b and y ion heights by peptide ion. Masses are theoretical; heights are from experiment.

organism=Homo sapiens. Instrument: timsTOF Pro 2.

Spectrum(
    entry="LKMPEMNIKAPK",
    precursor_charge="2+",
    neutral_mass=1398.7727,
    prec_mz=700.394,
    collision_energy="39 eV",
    mass=[315.203, 373.227, 670.425, 730.363, 801.465, 1027.560, 1156.622, 1158.601],
    abundance=[68, 69, 100, 40, 19, 89, 48, 21],
    assignment=["y3", "b3", "y6", "b6", "y7", "y9", "b10", "y10"]
)

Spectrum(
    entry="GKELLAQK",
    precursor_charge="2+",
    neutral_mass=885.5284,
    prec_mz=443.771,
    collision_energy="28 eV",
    mass=[315.166, 346.208, 428.250, 459.293, 541.334, 572.377, 612.372, 701.419, 740.430, 829.514],
    abundance=[55, 100, 23, 30, 33, 81, 43, 86, 34, 38],
    assignment=["b3", "y3", "b4", "y4", "b5", "y5", "b6", "y6", "b7", "y7"]
)

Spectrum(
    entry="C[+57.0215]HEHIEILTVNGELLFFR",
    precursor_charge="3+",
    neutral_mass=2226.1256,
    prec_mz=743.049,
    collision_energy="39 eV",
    mass=[322.187, 348.216, 403.666, 427.139, 460.208, 469.256, 498.269, 516.750, 564.198, 567.274, 582.340, 616.808, 654.869, 673.830, 677.282, 695.424, 702.340, 806.325, 823.404, 824.466, 881.488, 919.409, 995.531, 1032.493, 1094.599, 1133.541, 1195.647, 1308.731],
    abundance=[36, 61, 53, 32, 35, 100, 44, 45, 54, 36, 60, 27, 29, 36, 27, 30, 34, 59, 39, 27, 48, 46, 87, 44, 49, 16, 22, 24],
    assignment=["y2", "y5^2+", "b6^2+", "b3", "b7^2+", "y3", "y8^2+", "b8^2+", "b4", "b9^2+", "y4", "b10^2+", "y11^2+", "b11^2+", "b5", "y5", "b12^2+", "b6", "b14^2+", "y6", "y7", "b7", "y8", "b8", "y9", "b9", "y10", "y11"]
)

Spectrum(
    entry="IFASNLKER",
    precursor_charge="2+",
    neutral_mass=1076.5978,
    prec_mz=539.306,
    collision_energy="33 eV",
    mass=[432.257, 545.341, 659.383, 746.416, 817.453, 964.521],
    abundance=[55, 58, 40, 100, 73, 81],
    assignment=["y3", "y4", "y5", "y6", "y7", "y8"]
)

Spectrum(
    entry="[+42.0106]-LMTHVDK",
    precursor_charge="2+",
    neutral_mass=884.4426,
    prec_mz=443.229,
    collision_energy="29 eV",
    mass=[262.140, 361.208, 498.267, 525.249, 599.315, 624.317, 739.344],
    abundance=[100, 93, 52, 98, 61, 64, 64],
    assignment=["y2", "y3", "y4", "b4", "y5", "b5", "b6"]
)

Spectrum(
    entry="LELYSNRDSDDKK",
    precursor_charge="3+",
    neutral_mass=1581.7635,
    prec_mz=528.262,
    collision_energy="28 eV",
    mass=[243.134, 356.218, 390.235, 505.262, 532.752, 592.294, 614.284, 654.789, 670.826, 707.321, 735.347, 863.422, 977.465, 991.484, 1064.497],
    abundance=[38, 22, 42, 31, 50, 36, 55, 59, 100, 38, 47, 27, 31, 30, 30],
    assignment=["b2", "b3", "y3", "y4", "y9^2+", "y5", "y10^2+", "b11^2+", "y11^2+", "y6", "y12^2+", "y7", "y8", "b8", "y9"]
)

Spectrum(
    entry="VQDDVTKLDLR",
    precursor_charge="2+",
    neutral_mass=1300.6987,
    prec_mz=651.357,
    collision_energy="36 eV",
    mass=[228.134, 288.203, 403.230, 458.188, 516.314, 557.257, 644.409, 658.304, 745.457, 844.525, 899.483, 959.552, 1014.510, 1074.579, 1127.594, 1202.638],
    abundance=[40, 89, 100, 39, 26, 42, 26, 23, 74, 18, 26, 45, 46, 48, 34, 24],
    assignment=["b2", "y2", "y3", "b4", "y4", "b5", "y5", "b6", "y6", "y7", "b8", "y8", "b9", "y9", "b10", "y10"]
)

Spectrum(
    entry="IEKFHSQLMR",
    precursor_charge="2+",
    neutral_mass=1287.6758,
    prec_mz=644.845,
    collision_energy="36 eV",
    mass=[371.229, 419.243, 518.297, 547.302, 634.334, 655.356, 742.388, 771.393, 870.447, 918.461, 1046.556, 1114.571],
    abundance=[43, 43, 54, 38, 94, 39, 33, 60, 56, 100, 26, 36],
    assignment=["b3", "y3", "b4", "y4", "y5", "b5", "b6", "y6", "b7", "y7", "y8", "b9"]
)

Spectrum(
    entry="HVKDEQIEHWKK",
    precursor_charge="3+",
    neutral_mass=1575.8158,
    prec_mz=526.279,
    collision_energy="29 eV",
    mass=[237.135, 369.182, 461.287, 558.775, 598.346, 606.804, 609.299, 651.815, 670.852, 715.862, 720.386, 727.389, 737.358, 840.473, 850.442, 979.484, 1212.601],
    abundance=[70, 74, 56, 66, 56, 47, 100, 66, 50, 74, 84, 51, 64, 52, 8, 66, 43],
    assignment=["b2", "b6^2+", "y3", "b9^2+", "y4", "y9^2+", "b5", "b10^2+", "y10^2+", "b11^2+", "y11^2+", "y5", "b6", "y6", "b7", "b8", "y9"]
)

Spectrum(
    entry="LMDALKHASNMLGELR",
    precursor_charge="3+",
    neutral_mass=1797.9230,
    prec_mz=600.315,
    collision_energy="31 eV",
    mass=[245.132, 288.203, 359.699, 360.159, 417.246, 431.196, 474.267, 484.255, 541.277, 564.285, 587.351, 606.797, 628.332, 663.339, 684.874, 691.850, 718.392, 720.393, 777.906, 809.434, 832.435, 843.427, 919.467, 990.504, 1081.546, 1127.563],
    abundance=[25, 28, 30, 34, 32, 32, 19, 58, 20, 66, 20, 32, 26, 10, 21, 27, 18, 16, 100, 26, 18, 46, 20, 42, 24, 4],
    assignment=["b2", "y2", "y6^2+", "b3", "y3", "b4", "y4", "b9^2+", "b10^2+", "y10^2+", "y5", "b11^2+", "y11^2+", "b12^2+", "y12^2+", "b13^2+", "y6", "y13^2+", "y14^2+", "b7", "y7", "y15^2+", "y8", "y9", "b10", "y10"]
)

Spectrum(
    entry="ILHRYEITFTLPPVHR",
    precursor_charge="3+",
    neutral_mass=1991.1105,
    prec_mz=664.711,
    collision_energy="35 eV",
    mass=[406.724, 463.266, 508.299, 513.790, 605.352, 637.848, 718.436, 812.441, 819.484, 925.525, 940.021, 1026.573, 1067.600, 1173.641, 1274.689, 1387.773],
    abundance=[71, 38, 48, 44, 38, 100, 38, 24, 40, 44, 39, 49, 32, 43, 31, 33],
    assignment=["b6^2+", "b7^2+", "y4", "b8^2+", "y5", "b10^2+", "y6", "b6", "y7", "b7", "y15^2+", "b8", "y9", "b9", "b10", "b11"]
)

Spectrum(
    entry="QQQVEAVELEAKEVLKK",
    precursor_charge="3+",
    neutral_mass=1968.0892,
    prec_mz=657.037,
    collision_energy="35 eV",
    mass=[275.208, 385.183, 388.292, 472.792, 484.251, 487.360, 529.334, 593.856, 613.294, 616.403, 643.390, 678.909, 684.331, 743.430, 744.498, 783.400, 792.964, 815.535, 856.993, 911.999, 944.578, 1057.662, 1186.704, 1356.810],
    abundance=[16, 20, 19, 32, 18, 12, 8, 26, 29, 12, 19, 53, 18, 35, 22, 8, 78, 32, 100, 27, 29, 14, 14, 21],
    assignment=["y2", "b3", "y3", "y8^2+", "b4", "y4", "y9^2+", "y10^2+", "b5", "y5", "y11^2+", "y12^2+", "b6", "y13^2+", "y6", "b7", "y14^2+", "y7", "y15^2+", "b16^2+", "y8", "y9", "y10", "y12"]
)

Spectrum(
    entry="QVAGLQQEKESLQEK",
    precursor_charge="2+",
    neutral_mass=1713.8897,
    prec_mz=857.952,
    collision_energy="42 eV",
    mass=[356.193, 604.330, 725.394, 990.510, 1111.574, 1246.627, 1439.749, 1568.792],
    abundance=[100, 44, 63, 55, 43, 73, 65, 10],
    assignment=["b4", "y5", "b7", "y8", "b10", "y10", "b13", "b14"]
)